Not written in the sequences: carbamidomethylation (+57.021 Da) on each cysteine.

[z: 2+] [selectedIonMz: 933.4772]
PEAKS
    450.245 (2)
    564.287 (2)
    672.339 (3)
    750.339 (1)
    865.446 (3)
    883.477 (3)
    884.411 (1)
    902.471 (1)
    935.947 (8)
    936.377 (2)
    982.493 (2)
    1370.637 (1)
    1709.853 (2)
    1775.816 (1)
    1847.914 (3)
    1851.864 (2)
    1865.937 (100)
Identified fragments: {"450.245": "y3", "564.287": "y4", "865.446": "y6", "1709.853": "y14", "1865.937": "precursor"}
Top candidate: VGGIGIDM[Oxidation]EISK[hydroxyisobutyryl]NFQR, 0.40

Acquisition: Organism: Mus musculus. Sample details: material: kidney. Proteolytic enzyme: trypsin. Instrument | timsTOF Pro. Where isotope peaks gave a fragment's charge, it was converted to its singly charged m/z.